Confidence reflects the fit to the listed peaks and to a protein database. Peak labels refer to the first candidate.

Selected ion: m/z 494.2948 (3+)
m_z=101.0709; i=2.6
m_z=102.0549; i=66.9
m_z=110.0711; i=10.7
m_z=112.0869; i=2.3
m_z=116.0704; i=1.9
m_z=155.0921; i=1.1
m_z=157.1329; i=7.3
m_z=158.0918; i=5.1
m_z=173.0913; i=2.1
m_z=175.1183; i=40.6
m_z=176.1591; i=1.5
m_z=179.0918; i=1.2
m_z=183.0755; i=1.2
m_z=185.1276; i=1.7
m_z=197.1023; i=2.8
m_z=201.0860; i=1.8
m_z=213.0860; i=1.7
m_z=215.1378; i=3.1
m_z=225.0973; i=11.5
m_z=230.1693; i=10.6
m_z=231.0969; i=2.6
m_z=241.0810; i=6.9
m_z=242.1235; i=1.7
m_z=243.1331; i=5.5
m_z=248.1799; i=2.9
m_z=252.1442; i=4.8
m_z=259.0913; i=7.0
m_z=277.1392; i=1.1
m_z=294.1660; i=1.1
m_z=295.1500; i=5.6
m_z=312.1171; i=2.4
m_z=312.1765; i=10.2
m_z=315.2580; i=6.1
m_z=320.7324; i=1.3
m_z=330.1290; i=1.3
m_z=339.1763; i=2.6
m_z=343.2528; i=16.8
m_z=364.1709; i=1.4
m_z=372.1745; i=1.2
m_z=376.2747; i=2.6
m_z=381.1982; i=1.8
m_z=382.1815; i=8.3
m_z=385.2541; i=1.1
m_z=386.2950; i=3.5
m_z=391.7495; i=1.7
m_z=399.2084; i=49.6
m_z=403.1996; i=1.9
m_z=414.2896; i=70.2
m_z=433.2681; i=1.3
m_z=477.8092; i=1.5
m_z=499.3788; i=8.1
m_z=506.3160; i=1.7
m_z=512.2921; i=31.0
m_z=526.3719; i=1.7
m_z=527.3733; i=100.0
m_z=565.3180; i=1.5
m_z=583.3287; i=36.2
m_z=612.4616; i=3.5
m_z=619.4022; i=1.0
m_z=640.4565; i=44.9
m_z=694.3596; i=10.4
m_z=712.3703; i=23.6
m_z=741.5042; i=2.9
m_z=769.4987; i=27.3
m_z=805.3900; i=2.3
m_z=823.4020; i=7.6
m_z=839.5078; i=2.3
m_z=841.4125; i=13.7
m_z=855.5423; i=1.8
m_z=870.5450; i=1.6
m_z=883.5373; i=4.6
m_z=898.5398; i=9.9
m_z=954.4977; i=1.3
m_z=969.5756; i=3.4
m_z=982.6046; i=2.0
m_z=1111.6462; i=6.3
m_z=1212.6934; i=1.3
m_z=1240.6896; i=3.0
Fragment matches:
527.3733 → b3
414.2896 → b2
102.0549 → Imm-E
399.2084 → y3
640.4565 → b4
175.1183 → y1
583.3287 → y5
512.2921 → y4
769.4987 → b5
712.3703 → y6
343.2528 → b1
841.4125 → y7
225.0973 → int(SH)
110.0711 → Imm-H
230.1693 → whole tag
694.3596 → y6-18
312.1765 → y2
898.5398 → b6
382.1815 → y3-17
499.3788 → a3
823.4020 → y7-18
157.1329 → int(AL-28)
259.0913 → int(EE)
241.0810 → int(EE-18)
315.2580 → a1
295.1500 → y2-17
243.1331 → int(LE)
158.0918 → y1-17
612.4616 → a4
386.2950 → a2
969.5756 → b7
215.1378 → int(LE-28)
741.5042 → a5
197.1023 → int(SH-28)
231.0969 → int(EE-28)
312.1171 → int(EEA-18)
112.0869 → Imm-R-17
173.0913 → int(EA-28)
201.0860 → int(EA)
381.1982 → y3-18
185.1276 → int(AL)
870.5450 → a6
565.3180 → y5-18
330.1290 → int(EEA)
954.4977 → y8
372.1745 → int(LEE)
183.0755 → int(EA-18)
294.1660 → y2-18
Peptide call: (+229.16)-IALLEEAISHR 99%
PTMs: a TMT 6/10/11-plex tag on the N-terminus; Chemical formula: C63[13C]4H114N17[15N]O19; Theoretical neutral mass: 1479.8612 Da; Share of listed intensity explained: 92%; Source protein: Uncharacterized protein (NEMVEDRAFT_v1g232854, A7S833); Organism: Nematostella vectensis; Precursor neutral mass: 1479.863 Da

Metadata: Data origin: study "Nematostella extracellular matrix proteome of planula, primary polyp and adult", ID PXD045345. The biological material was derived from Nematostella vectensis. The sample: material: decellularized mesoglea (extracellular matrix). The peptides come from proteins digested with trypsin. Measured on Q Exactive.